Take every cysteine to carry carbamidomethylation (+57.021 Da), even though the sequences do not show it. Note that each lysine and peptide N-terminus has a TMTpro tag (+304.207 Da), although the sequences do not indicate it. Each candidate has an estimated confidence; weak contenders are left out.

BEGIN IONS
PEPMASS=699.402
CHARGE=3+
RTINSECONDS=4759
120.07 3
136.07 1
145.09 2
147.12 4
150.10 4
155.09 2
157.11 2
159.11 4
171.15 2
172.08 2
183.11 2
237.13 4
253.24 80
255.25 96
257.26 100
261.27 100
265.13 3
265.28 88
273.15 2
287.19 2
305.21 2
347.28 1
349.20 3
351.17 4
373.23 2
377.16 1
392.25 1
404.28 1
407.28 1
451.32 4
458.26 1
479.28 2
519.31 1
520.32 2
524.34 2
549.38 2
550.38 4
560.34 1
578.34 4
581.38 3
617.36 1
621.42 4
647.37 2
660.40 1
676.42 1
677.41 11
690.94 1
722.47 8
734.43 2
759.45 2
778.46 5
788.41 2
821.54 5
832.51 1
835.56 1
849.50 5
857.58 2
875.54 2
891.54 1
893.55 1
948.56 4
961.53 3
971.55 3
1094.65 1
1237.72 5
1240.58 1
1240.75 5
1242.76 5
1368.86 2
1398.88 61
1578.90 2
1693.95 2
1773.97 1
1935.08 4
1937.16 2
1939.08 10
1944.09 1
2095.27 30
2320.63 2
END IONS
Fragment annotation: 524.34 [y6++], 404.28 [b1+], 519.31 [b2+], 647.37 [b3+], 961.53 [b12++]
Possible identities:
1) VDQISSDQQALKR (90%)
Formula: C77[13C]14H156N22[15N]4O29 | Calculated mass: 2095.1883 Da | Backbone bonds with an ion: 5 of 12 | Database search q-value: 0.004 | Protein's organism: Cricetulus griseus | Observed mass: 2095.184 Da

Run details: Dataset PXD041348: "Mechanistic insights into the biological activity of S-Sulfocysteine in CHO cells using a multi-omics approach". The analysed material came from Cricetulus griseus. Sample details: run type: fraction series; strain: CHO-K1 GS; material: cells; extract: tryptic peptides, high pH reversed-phase fraction; fraction: fraction 3. enzyme=trypsin. The experiment used timsTOF Pro as its mass spectrometer.